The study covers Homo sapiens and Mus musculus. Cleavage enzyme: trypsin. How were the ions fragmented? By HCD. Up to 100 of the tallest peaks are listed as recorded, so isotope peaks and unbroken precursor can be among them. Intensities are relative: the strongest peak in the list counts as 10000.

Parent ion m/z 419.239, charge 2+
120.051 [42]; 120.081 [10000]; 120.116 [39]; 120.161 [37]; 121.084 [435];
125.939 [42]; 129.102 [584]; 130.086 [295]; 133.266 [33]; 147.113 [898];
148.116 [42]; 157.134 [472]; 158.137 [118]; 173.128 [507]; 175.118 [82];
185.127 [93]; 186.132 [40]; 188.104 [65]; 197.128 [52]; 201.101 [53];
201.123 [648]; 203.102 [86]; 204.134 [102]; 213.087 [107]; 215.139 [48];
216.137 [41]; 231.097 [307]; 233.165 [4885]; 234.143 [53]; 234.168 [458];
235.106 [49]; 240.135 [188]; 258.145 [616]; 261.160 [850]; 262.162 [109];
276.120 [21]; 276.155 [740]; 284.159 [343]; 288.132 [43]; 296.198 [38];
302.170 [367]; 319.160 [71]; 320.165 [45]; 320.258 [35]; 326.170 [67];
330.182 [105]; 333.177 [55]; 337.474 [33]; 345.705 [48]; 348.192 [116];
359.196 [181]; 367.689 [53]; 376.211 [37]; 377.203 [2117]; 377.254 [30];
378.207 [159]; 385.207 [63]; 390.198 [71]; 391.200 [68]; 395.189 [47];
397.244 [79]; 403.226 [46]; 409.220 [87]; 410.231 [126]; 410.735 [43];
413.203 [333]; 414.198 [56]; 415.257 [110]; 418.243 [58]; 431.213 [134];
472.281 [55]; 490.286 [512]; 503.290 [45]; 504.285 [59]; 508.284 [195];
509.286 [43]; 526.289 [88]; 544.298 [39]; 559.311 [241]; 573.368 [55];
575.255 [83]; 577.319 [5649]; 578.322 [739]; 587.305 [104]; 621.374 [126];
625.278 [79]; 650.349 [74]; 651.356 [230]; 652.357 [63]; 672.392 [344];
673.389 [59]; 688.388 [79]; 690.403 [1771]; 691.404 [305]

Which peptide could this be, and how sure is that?
FLSITEK - firm

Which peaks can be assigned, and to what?
147.113  y1
276.155  y2
377.203  y3
490.286  y4
577.319  y5
690.403  y6
345.705  y6++
261.160  b2
348.192  b3
129.102  y1-H2O
130.086  y1-NH3
258.145  y2-H2O
359.196  y3-H2O
472.281  y4-H2O
559.311  y5-H2O
672.392  y6-H2O
330.182  b3-H2O
233.165  a2
410.231  prec-H2O++
173.128  internal LS-CO
197.128  internal IT-H2O
201.123  internal LS
203.102  internal TE-CO
213.087  internal TE-H2O
215.139  internal IT
231.097  internal TE
284.159  internal SIT-H2O
302.170  internal SIT
415.257  internal LSIT
431.213  internal SITE
120.081  imm. F
121.084  imm. F isotope
148.116  y1 isotope
234.168  a2 isotope
262.162  b2 isotope
378.207  y3 isotope
410.735  prec-H2O++ isotope
578.322  y5 isotope
691.404  y6 isotope

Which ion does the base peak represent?
What appears at m/z 120.081 is imm. F, namely the immonium ion of phenylalanine.